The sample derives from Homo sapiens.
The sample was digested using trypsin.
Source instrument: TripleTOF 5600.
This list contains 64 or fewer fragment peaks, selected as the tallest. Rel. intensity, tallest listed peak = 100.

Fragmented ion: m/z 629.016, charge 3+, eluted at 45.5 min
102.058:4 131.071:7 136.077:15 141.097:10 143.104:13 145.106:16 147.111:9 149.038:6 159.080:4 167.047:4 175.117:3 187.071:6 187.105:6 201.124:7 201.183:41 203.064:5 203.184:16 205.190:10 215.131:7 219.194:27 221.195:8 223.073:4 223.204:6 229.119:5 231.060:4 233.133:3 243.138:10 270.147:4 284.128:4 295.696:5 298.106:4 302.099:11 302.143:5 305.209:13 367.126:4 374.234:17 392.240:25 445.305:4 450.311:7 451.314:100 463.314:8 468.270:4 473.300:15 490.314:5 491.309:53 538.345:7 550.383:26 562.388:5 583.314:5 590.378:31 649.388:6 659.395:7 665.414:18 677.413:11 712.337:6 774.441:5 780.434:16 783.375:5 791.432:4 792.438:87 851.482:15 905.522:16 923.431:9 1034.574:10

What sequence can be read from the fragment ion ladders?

A neutral mass of 1884.026 Da follows from the precursor at m/z 629.016 with charge 3+.

y-ion ladder, read starting at the C-terminus, from H2O plus a proton (19.018):
y1 451.314: +432.296 = K(+304.21)
y2 550.383: +99.069 = V
y3 665.414: +115.031 = D
y4 780.434: +115.020 = D
y5 851.482: +71.048 = A
Interval from the last y ion to the full peptide (MH+): 1033.55 = a gap, not read here

Start at 1.007 (a proton) and follow the b series from the N-terminus:
b1 392.240: +391.233 = S with the terminal +304.21
b2 491.309: +99.069 = V
b3 590.378: +99.069 = V
b4 677.413: +87.035 = S
b5 792.438: +115.025 = D
b6 905.522: +113.084 = L/I
b7 1034.574: +129.052 = E

The match is (itraq8)-SVVSDLEADDVK(itraq8) (calculated mass 1884.030 Da). Note that the steps do not separate L from I.

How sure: 0.99
Annotated peaks: internal AD 187.071, internal VS 187.105, internal DL-CO 201.124, internal SD 203.064, internal DL 229.119, internal DD 231.060, internal ADD 302.099, tag ion 305.209, b_1 392.240, y_1 451.314, a_2 463.314, b_2-H2O 473.300, b_2 491.309, y_2 550.383, a_3 562.388, b_3 590.378, b_4-H2O 659.395, y_3 665.414, b_4 677.413, b_5-H2O 774.441, y_4 780.434, b_5 792.438, y_5 851.482, b_6 905.522, b_7 1034.574